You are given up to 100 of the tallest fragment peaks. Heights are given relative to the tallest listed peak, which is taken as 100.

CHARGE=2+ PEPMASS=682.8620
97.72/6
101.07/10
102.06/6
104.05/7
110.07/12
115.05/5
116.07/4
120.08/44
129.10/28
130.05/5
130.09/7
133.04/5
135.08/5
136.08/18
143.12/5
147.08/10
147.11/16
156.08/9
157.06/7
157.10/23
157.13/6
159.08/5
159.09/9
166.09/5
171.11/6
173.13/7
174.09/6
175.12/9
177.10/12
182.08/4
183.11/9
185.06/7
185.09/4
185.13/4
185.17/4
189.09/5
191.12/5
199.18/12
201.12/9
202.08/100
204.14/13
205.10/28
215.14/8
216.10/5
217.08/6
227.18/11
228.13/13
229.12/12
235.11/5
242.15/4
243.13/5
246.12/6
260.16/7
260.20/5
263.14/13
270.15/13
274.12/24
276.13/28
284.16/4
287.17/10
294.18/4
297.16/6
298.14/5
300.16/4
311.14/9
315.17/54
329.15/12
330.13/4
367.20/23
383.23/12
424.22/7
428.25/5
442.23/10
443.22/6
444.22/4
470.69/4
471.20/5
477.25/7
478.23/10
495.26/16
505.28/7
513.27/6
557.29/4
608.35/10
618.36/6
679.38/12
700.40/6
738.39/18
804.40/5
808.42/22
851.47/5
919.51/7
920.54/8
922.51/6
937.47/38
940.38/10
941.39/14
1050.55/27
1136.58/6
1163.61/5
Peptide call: SNLLEEAIQYGK - 0.99
Calculated monoisotopic mass: 1363.6983 Da | Bond coverage: 10 of 11 | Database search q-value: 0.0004 | Measured neutral mass: 1363.709 Da | Cleavage: one end was not made by the enzyme | Order not shown by the fragments: S1-N2
Fragment ions: y1 at 147.11, y2 at 204.14, y3 at 367.20, y4 at 495.26, y5 at 608.35, y6 at 679.38, y7 at 808.42, y8 at 937.47, y9 at 1050.55, b2 at 202.08, b3 at 315.17, b4 at 428.25, b5 at 557.29, y1-18 at 129.10, y1-17 at 130.09, y4-18 at 477.25, y4-17 at 478.23, b2-17 at 185.06, b3-18 at 297.16, b3-17 at 298.14, a2 at 174.09, a3 at 287.17, internal EEA at 330.13, internal EAIQ at 442.23, imm Q at 101.07, imm E at 102.06, imm Y at 136.08

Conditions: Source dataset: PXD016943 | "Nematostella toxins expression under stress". Species sampled: Nematostella vectensis. Experimental condition: material: whole polyps (3 females pooled); strain: North Carolina population; treatment: control (20 °C, normal conditions). The protease here was trypsin. Run on Q Exactive, fragmented with HCD.